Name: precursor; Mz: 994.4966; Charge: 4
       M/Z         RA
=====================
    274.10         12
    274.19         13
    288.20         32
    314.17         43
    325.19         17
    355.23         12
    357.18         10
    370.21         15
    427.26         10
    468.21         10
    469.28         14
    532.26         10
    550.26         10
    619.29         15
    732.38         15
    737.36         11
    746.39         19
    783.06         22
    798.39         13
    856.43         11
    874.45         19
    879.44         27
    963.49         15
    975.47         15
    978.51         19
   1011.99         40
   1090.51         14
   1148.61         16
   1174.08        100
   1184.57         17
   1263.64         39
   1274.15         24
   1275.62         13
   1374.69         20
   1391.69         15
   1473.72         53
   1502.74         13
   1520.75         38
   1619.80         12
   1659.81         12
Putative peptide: LAEIQDQISDAMLSIPNLPHESVPTGKDETENVEVR
Match confidence: 90%
Monoisotopic mass: 3973.9579 Da | Intensity explained: 53% | Bond coverage: 13 of 35 | Protein: Serine--tRNA ligase (serS, Q1LQJ5) | Location: 89-124 | Species: Cupriavidus metallidurans | Neutral mass: 3973.957 Da | Order not shown by the fragments: L1-E3, Q5-Q7, I8-A11, M12-L13, S14-I15, P16-L18, P19-E21, S22-V23, P24-T25, G26-K27, E29-E34, V35-R36
Fragment ions: int. SDA 274.10 | y2 274.19 | b3 314.17 | int. IPN 325.19 | int. IQD 357.18 | b4 427.26 | int. PHESV 550.26 | y13++ 737.36 | y21+++ 783.06 | b7 798.39 | y8 975.47 | y18++ 1011.99 | y9 1090.51 | y21++ 1174.08 | b11 1184.57 | y23++ 1274.15 | y11 1275.62 | y13 1473.72 | y15 1659.81
Probably mixed in: AIANVEQNGIVFLDEIDK/2 at m/z 994.52, with b4 370.21 | b5 469.28 | y5 619.29 | y6 732.38 | y7 879.44 | y8 978.51 | y10 1148.61

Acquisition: In terms of species, the sample is from Cupriavidus metallidurans CH34. Sample conditions: medium: Tris-buffered mineral salt medium with sodium gluconate. Proteins were proteolysed with trypsin. The spectra come from Orbitrap Exploris 480, and fragmentation was by HCD.